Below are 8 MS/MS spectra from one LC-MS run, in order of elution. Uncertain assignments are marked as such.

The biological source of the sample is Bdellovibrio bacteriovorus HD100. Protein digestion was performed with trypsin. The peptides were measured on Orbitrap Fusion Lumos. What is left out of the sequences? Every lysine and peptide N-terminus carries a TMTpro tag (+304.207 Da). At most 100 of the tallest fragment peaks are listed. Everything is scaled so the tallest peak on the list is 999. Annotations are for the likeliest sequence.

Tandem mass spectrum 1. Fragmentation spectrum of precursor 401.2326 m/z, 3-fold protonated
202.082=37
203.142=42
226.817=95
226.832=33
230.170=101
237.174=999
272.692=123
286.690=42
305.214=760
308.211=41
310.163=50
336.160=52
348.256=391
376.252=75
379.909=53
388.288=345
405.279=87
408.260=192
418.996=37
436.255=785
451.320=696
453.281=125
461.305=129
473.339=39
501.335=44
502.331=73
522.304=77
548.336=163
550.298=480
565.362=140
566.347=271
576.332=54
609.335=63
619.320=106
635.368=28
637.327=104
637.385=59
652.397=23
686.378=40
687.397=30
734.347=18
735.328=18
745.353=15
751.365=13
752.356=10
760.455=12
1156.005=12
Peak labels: nothing assigned
Sequence: not identified

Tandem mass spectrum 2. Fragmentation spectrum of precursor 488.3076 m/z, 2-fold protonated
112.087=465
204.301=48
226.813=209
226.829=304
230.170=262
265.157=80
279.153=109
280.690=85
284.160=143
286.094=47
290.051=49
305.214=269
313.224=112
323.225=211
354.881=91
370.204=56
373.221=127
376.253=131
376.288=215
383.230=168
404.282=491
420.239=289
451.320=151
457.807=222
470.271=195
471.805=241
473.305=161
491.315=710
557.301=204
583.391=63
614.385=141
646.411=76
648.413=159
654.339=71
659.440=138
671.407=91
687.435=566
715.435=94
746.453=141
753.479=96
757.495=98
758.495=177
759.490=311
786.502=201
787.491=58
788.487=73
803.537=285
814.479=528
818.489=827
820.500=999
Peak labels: nothing assigned
Sequence: no reliable match

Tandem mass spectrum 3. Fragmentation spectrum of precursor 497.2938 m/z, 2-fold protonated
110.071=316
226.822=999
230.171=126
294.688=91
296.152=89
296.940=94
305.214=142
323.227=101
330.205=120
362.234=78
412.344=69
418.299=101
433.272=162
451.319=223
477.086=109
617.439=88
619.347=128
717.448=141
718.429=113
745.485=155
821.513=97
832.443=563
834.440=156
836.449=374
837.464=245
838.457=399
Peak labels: nothing assigned
Sequence: unassigned

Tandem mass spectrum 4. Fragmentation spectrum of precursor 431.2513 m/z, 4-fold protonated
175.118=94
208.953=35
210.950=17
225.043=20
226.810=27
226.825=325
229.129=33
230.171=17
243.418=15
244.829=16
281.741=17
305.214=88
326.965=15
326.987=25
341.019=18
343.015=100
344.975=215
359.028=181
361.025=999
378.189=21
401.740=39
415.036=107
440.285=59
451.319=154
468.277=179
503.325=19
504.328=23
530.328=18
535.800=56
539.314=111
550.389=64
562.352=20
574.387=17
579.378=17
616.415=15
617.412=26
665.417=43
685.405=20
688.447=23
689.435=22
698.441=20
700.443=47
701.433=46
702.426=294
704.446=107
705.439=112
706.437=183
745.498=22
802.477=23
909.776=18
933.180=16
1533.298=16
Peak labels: nothing assigned
Sequence: none found

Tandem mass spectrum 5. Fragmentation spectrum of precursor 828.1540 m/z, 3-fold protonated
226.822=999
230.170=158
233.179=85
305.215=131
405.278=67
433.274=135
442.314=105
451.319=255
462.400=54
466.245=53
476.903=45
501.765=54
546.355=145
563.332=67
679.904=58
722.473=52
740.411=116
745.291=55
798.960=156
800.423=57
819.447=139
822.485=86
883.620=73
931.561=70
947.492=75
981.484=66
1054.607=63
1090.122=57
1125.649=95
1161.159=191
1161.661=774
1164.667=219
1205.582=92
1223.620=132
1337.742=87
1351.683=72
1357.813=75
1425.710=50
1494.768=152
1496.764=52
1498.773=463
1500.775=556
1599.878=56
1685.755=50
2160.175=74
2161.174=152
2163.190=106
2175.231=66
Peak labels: 451.319 -> y1 | 305.215 -> tag ion | 442.314 -> y2^2+ | 1125.649 -> b5 | 1337.742 -> b7 | 822.485 -> precursor-17^3+ | 1357.813 -> y6 | 883.620 -> y2 | 563.332 -> b5^2+ | 1054.607 -> b4 | 800.423 -> b9^2+
Sequence: EGMKAPDFDKK
P(correct): 0.90
Lower-ranked matches: -
Chemical formula: C87[13C]28H188N18[15N]8O30S; Organism: Bdellovibrio bacteriovorus

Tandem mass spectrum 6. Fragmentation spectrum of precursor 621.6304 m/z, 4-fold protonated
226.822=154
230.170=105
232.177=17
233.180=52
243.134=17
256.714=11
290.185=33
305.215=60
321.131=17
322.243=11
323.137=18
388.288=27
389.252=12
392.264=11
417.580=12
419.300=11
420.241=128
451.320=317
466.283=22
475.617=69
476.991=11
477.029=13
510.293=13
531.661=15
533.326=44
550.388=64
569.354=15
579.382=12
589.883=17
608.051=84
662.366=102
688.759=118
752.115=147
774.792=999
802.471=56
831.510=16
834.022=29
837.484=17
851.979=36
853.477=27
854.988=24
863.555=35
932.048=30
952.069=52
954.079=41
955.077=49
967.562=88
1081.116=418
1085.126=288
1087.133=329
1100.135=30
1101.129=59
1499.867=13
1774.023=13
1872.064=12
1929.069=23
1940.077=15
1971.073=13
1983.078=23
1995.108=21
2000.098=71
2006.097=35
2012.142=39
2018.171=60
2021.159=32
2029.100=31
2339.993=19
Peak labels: 451.320 -> y1 | 420.241 -> b1 | 688.759 -> y13^3+ | 662.366 -> b3 | 967.562 -> b12^2+ | 608.051 -> y11^3+ | 475.617 -> b7^3+ | 550.388 -> y2 | 305.215 -> tag ion | 802.471 -> b9-17^2+ | 533.326 -> b2 | 863.555 -> y5 | 932.048 -> b11^2+ | 510.293 -> int PVLEA
Sequence: DLESSKRPVLEAVK
P(correct): 0.95
Lower-ranked matches: -
Chemical formula: C92[13C]21H194N22[15N]6O32; Organism: Bdellovibrio bacteriovorus

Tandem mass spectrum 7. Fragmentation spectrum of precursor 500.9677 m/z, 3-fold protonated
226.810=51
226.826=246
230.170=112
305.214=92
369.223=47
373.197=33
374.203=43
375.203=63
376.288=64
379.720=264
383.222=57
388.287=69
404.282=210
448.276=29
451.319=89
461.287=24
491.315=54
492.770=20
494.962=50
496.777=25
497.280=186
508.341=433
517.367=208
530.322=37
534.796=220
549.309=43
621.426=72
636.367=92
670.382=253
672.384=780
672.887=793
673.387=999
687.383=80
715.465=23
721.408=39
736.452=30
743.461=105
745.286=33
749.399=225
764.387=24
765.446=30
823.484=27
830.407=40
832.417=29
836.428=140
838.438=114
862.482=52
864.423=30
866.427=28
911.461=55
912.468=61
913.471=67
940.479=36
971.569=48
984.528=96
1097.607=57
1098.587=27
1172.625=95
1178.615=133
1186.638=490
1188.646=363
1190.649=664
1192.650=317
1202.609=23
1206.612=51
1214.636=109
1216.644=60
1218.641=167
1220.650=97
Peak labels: nothing assigned
Sequence: no reliable match

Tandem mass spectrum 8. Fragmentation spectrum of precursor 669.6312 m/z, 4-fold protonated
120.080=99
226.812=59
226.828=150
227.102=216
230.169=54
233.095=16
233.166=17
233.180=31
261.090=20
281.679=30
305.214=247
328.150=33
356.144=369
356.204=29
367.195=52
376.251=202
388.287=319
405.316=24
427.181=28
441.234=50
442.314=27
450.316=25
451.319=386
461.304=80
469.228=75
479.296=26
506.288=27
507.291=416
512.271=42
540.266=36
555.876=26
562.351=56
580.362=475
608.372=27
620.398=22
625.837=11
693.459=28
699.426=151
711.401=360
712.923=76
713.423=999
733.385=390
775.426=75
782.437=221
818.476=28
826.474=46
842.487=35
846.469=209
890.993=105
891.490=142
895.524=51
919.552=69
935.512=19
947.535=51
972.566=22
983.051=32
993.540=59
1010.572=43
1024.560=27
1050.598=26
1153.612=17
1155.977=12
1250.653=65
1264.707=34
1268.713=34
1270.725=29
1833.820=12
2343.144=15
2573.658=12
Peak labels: 713.423 -> b7^2+ | 580.362 -> y2 | 507.291 -> b2 | 733.385 -> b4 | 451.319 -> y1 | 356.144 -> int PEE | 711.401 -> y3 | 305.214 -> tag ion | 782.437 -> y4 | 227.102 -> int PE | 846.469 -> b5 | 376.251 -> b1 | 891.490 -> b10^2+ 13C | 890.993 -> b10^2+ | 120.080 -> imm. F | 469.228 -> int PEEI | 919.552 -> int PELFK | 1250.653 -> y8 | 993.540 -> b6 | 562.351 -> y2-18 | 947.535 -> b11^2+ | 895.524 -> y5 | 826.474 -> b9^2+ | 540.266 -> int PEEIA | 983.051 -> b12^2+ | 281.679 -> y2-18^2+ | 356.204 -> y3^2+ | 693.459 -> int LFK | 818.476 -> a5 | 1024.560 -> y6 | 479.296 -> a2 | 261.090 -> int ME | 1153.612 -> y7 | 233.095 -> int ME-28 | 625.837 -> y8^2+
Sequence: AMPELFKPEEIAMEK
P(correct): 0.99
Lower-ranked matches: -
Chemical formula: C103[13C]21H202N20[15N]6O33S2; Organism: Bdellovibrio bacteriovorus